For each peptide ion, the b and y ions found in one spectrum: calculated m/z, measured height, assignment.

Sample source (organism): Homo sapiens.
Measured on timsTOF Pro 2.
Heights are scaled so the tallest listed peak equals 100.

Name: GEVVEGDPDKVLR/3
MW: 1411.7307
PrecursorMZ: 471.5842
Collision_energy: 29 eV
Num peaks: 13
286.140 46 b3
364.227 100 y6++
387.271 25 y3
450.251 15 y8++
514.772 29 y9++
515.366 30 y4
564.306 35 y10++
630.393 28 y5
727.446 29 y6
842.473 28 y7
899.495 24 y8
1028.537 27 y9
1127.605 23 y10

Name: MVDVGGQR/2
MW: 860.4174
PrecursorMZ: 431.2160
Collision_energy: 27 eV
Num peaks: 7
303.178 10 y2
346.143 19 b3
360.199 15 y3
417.220 55 y4
516.289 25 y5
631.316 100 y6
730.384 48 y7

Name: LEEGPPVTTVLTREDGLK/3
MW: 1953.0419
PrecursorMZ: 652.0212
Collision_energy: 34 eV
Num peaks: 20
243.134 75 b2
317.218 40 y3
372.177 25 b3
526.251 27 b5
616.846 40 y11++
666.380 44 y12++
714.906 40 y13++
717.389 12 y6
763.433 50 y14++
791.944 61 y15++
818.437 41 y7
819.423 36 b15++
856.465 100 y16++
920.986 49 y17++
924.467 21 b9
931.521 28 y8
1030.589 28 y9
1131.637 22 y10
1232.684 17 y11
1331.753 8 y12

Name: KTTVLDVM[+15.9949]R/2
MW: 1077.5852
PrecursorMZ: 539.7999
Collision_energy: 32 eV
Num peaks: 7
421.223 48 y3
430.266 70 b4
536.250 79 y4
649.334 23 y5
748.402 100 y6
849.450 86 y7
950.498 46 y8

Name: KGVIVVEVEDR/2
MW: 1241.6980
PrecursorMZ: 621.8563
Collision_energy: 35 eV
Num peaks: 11
398.276 54 b4
419.188 78 y3
518.257 79 y4
647.299 36 y5
725.456 8 b7
746.368 61 y6
845.436 80 y7
953.567 21 b9
958.520 87 y8
1057.589 47 y9
1114.610 100 y10

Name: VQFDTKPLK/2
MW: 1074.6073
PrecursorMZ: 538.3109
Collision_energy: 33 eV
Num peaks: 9
357.250 90 y3
485.345 45 y4
586.392 92 y5
591.277 65 b5
701.419 87 y6
816.425 21 b7
848.488 100 y7
929.509 88 b8
976.546 27 y8

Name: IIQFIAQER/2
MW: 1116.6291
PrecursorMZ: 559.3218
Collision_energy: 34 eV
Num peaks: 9
304.162 76 y2
355.234 52 b3
432.220 100 y3
502.302 70 b4
503.257 49 y4
616.341 54 y5
763.410 58 y6
891.468 76 y7
1004.552 39 y8

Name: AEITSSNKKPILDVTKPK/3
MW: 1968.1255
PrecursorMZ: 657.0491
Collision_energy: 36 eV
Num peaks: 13
372.261 64 y3
473.308 48 y4
572.377 20 y5
585.330 100 b11++
687.404 29 y6
699.385 32 b13++
777.964 41 y14++
800.488 44 y7
828.488 55 y15++
885.030 76 y16++
949.552 34 y17++
1010.624 71 y9
1169.652 28 b11

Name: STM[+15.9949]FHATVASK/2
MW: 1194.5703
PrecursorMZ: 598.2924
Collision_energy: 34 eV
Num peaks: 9
234.145 46 y2
576.335 100 y6
620.250 38 b5
691.287 67 b6
713.394 65 y7
792.334 78 b7
860.462 67 y8
1007.498 51 y9
1049.472 68 b10

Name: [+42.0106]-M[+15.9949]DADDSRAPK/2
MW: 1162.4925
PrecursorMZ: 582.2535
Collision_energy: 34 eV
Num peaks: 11
244.166 100 y2
305.080 66 b2
315.203 81 y3
471.304 89 y4
558.336 57 y5
673.363 63 y6
693.203 67 b6
788.390 30 y7
859.427 60 y8
920.341 28 b8
974.454 92 y9

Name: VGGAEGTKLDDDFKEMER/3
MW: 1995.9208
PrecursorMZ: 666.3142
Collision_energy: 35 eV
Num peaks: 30
414.198 23 b5
420.208 62 y6++
435.202 32 y3
477.721 54 y7++
535.235 19 y8++
564.245 66 y4
572.267 24 b7
592.748 27 y9++
649.290 29 y10++
692.340 26 y5
713.338 21 y11++
717.349 35 b14++
763.861 58 y12++
792.372 46 y13++
813.446 19 b9
839.408 29 y6
856.893 48 y14++
892.412 13 y15++
911.912 50 b17++
920.923 36 y16++
928.473 27 b10
949.433 100 y17++
954.435 42 y7
1043.500 25 b11
1069.462 19 y8
1158.527 22 b12
1184.489 13 y9
1297.573 14 y10
1305.596 17 b13
1526.716 15 y12